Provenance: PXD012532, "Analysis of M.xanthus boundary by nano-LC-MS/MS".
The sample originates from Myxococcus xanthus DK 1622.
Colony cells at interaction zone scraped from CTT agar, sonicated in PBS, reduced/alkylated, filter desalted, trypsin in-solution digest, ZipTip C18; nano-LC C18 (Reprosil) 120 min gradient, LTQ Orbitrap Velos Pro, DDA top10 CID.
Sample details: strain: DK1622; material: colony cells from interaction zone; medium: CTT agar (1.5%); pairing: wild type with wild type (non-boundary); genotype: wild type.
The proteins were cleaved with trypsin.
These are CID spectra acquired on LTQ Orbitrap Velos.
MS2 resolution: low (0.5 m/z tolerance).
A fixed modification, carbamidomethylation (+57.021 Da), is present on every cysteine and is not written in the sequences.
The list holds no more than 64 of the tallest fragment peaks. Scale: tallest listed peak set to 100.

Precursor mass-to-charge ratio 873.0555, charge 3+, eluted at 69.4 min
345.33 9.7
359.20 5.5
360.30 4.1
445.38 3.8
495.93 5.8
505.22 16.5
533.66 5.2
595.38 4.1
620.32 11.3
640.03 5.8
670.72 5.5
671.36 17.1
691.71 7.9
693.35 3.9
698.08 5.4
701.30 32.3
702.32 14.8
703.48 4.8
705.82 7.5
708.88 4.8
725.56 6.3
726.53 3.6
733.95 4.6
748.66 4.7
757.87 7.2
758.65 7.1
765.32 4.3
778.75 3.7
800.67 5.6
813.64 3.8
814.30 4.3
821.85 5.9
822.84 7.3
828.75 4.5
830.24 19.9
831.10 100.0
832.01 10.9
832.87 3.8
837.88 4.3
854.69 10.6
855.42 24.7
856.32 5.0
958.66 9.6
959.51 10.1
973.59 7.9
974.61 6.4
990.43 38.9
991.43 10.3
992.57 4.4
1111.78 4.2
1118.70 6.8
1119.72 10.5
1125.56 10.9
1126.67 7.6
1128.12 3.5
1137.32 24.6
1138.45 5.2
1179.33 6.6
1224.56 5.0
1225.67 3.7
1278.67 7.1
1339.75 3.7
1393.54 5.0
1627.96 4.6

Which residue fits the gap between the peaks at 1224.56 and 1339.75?
The residue mass of aspartate (D) is 115.03, which matches the gap of 115.19.

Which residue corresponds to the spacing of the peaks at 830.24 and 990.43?
That is a gap of 160.19, so it matches cysteine (C) with carbamidomethylation (residue mass 160.03).

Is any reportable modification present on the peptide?
No, there is none to report.

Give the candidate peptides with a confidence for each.
  FLVIHPDECIDCGACEPVCPTK - very high, 99%

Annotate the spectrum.
345.33: y3 | 505.22: y4 | 701.30: y6 | 830.24: y7 | 990.43: y8 | 495.93: y8++ | 1278.67: y11 | 640.03: y11++ | 1393.54: y12 | 1179.33: y20++ | 1224.56: b10 | 1339.75: b11 | 778.75: b13++ | 814.30: b14++ | 958.66: b16++ | 1137.32: b19++ | 702.32: y6 isotope | 991.43: y8 isotope | 1225.67: b10 isotope

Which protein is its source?
Ferredoxin (MXAN_3051, Q1D7W4), residues 32 to 53.

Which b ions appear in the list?
b10, b11, b13, b14, b16 and b19.

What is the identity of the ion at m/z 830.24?
At m/z 830.24 the ion is y7, which denotes the last 7 residues (EPVCPTK), charge 1+.